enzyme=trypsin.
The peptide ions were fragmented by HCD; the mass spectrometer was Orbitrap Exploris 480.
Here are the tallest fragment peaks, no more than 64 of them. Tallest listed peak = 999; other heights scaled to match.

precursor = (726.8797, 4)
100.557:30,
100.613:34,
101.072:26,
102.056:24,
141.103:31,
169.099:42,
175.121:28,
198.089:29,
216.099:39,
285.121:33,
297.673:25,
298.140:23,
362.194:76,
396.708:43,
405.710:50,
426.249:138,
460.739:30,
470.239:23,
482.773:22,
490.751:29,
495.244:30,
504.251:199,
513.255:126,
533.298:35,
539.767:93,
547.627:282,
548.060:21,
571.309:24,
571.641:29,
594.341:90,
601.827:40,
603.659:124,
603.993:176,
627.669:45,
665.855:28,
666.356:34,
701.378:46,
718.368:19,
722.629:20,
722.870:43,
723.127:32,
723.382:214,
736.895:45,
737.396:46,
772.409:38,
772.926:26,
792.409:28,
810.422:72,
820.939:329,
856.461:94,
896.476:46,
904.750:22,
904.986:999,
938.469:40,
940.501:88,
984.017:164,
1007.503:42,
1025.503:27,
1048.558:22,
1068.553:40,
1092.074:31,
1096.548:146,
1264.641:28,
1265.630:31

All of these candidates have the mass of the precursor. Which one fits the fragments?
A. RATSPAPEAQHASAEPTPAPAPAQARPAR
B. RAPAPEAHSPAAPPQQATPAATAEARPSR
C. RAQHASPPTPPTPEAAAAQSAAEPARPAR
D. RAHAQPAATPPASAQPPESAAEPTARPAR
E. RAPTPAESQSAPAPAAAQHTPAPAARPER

Best fit: E
The b and y ions that match come to 3 for A, 2 for B, 1 for C, 1 for D and 28 for E.

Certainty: 99%
Assignments:
  175.121 y(1)
  482.773 y(9)^2
  533.298 y(10)^2
  601.827 y(11)^2
  665.855 y(12)^2
  701.378 y(13)^2
  736.895 y(14)^2
  772.409 y(15)^2
  820.939 y(16)^2
  547.627 y(16)^3
  856.461 y(17)^2
  571.309 y(17)^3
  904.986 y(18)^2
  603.659 y(18)^3
  940.501 y(19)^2
  984.017 y(20)^2
  426.249 b(4)
  594.341 b(6)
  297.673 b(6)^2
  723.382 b(7)
  362.194 b(7)^2
  810.422 b(8)
  405.710 b(8)^2
  938.469 b(9)
  1025.503 b(10)
  513.255 b(10)^2
  1096.548 b(11)
  1264.641 b(13)
  1048.558 y(10)-NH3
  896.476 y(18)-NH3^2
  792.409 b(8)-H2O
  396.708 b(8)-H2O^2
  460.739 b(9)-H2O^2
  1007.503 b(10)-H2O
  504.251 b(10)-H2O^2
  539.767 b(11)-H2O^2
  1068.553 a(11)
  722.629 p-NH3^4
  141.103 internal-AP-CO
  169.099 internal-AP
  198.089 internal-SQ-H2O
  216.099 internal-SQ
  298.140 internal-PAE
  101.072 imm Q
  102.056 imm E
  571.641 y(17)^3+i
  603.993 y(18)^3+i
  666.356 y(12)^2+i
  737.396 y(14)^2+i